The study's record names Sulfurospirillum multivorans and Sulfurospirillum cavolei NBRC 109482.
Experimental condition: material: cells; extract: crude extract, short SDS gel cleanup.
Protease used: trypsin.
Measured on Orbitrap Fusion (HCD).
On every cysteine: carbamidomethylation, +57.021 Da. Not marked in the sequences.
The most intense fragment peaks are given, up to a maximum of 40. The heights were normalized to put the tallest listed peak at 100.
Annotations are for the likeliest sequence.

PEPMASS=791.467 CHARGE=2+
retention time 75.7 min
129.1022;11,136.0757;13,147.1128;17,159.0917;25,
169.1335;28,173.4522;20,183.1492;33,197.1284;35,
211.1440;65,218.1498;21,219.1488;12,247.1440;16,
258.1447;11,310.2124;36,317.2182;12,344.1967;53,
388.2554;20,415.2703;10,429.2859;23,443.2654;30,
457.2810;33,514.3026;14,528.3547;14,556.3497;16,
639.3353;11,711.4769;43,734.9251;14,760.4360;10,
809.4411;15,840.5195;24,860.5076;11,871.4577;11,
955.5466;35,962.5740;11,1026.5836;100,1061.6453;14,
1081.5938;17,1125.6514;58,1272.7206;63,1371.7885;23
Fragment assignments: 147.1128 -> y1, 218.1498 -> y2, 317.2182 -> y3, 388.2554 -> y4, 711.4769 -> y7, 840.5195 -> y8, 955.5466 -> y9, 1026.5836 -> y10, 1125.6514 -> y11, 1272.7206 -> y12, 1371.7885 -> y13, 734.9251 -> y14++, 211.1440 -> b2, 310.2124 -> b3, 457.2810 -> b4, 556.3497 -> b5, 871.4577 -> b8, 1081.5938 -> b10, 129.1022 -> y1-H2O, 183.1492 -> a2, 429.2859 -> a4, 528.3547 -> a5, 169.1335 -> internal-PV-CO, 197.1284 -> internal-PV, 219.1488 -> internal-VF-CO, 247.1440 -> internal-VF, 344.1967 -> internal-PVF, 443.2654 -> internal-PVFV, 514.3026 -> internal-PVFVA
Best candidate: LPVFVADEPLLAVAK [very strong, 99%]
PTMs: none | Cleavages seen: 13 of 14 | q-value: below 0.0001 | Protein's organism: Sulfurospirillum multivorans | Order not fixed by the main ion series: P9-L10